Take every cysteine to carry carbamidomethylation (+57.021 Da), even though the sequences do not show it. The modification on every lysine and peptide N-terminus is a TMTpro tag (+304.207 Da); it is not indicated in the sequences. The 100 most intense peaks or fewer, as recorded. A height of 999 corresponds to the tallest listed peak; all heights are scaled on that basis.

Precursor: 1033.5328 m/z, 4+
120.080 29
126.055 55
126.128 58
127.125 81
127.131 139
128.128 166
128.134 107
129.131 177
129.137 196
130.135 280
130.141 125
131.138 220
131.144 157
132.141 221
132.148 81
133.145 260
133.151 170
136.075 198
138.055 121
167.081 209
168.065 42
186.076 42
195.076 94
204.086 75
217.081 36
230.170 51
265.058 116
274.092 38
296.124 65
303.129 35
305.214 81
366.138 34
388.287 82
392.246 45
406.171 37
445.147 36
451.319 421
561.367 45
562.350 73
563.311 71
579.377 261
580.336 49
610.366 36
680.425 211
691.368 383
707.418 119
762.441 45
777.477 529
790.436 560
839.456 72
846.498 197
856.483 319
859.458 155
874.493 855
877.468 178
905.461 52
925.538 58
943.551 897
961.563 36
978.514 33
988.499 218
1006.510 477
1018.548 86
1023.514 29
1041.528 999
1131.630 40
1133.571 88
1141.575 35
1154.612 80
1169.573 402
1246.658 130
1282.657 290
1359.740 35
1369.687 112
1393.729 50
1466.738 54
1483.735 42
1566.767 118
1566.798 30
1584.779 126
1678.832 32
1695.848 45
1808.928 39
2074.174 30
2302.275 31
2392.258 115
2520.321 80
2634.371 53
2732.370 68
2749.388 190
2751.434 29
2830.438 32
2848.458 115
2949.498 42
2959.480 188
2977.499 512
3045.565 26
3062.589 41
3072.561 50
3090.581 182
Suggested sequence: SGNQVSEYISNTFLDKQNDVEIPS[Phospho]PTQK
Chance of being right: 99%
Other candidates: none close
Monoisotopic mass: 4130.1031 Da | Precursor error: -0.2 ppm | Order not shown by the fragments: G2-N3, F13-K16, P23-S24
What each peak is: 120.080 = immonium F | 126.128 = reporter | 127.125 = reporter | 127.131 = reporter | 128.128 = reporter | 128.134 = reporter | 129.131 = reporter | 129.137 = reporter | 130.135 = reporter | 130.141 = reporter | 131.138 = reporter | 131.144 = reporter | 132.141 = reporter | 132.148 = reporter | 133.145 = reporter | 133.151 = reporter | 136.075 = immonium Y | 217.081 = int(SE) | 265.058 = int(PS[Phospho]) | 303.129 = int(SNT) | 305.214 = tag ion | 392.246 = b1 | 451.319 = y1 | 561.367 = y2-H2O | 562.350 = y2-NH3 | 563.311 = b3 | 579.377 = y2 | 680.425 = y3 | 691.368 = b4 | 762.441 = a5 | 777.477 = y4 | 790.436 = b5 | 846.498 = y5-H3PO4 | 859.458 = b6-H2O | 877.468 = b6 | 943.551 = y6-H3PO4 | 978.514 = a7 | 988.499 = b7-H2O | 1006.510 = b7 | 1023.514 = y6-H2O | 1041.528 = y6 | 1141.575 = a8 | 1154.612 = y7 | 1169.573 = b8 | 1282.657 = b9 | 1369.687 = b10 | 1483.735 = b11 | 1566.767 = b12-H2O | 1584.779 = b12 | 2074.174 = y13-H3PO4 | 2302.275 = y15-H3PO4 | 2392.258 = b16 | 2520.321 = b17 | 2634.371 = b18 | 2732.370 = b19-NH3 | 2749.388 = b19 | 2830.438 = b20-H2O | 2848.458 = b20 | 2949.498 = a21 | 2959.480 = b21-H2O | 2977.499 = b21 | 3062.589 = a22 | 3072.561 = b22-H2O | 3090.581 = b22

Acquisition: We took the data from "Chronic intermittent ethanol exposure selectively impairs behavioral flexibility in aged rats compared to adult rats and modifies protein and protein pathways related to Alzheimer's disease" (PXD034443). The sample derives from Rattus norvegicus. Sample conditions: material: hippocampus; time: aged (70 weeks old at start); extract: phosphopeptide enrichment; tmt mix: ethanol gavage and water gavage rats; fraction: 4. Proteins were digested with trypsin. Run on Q Exactive HF.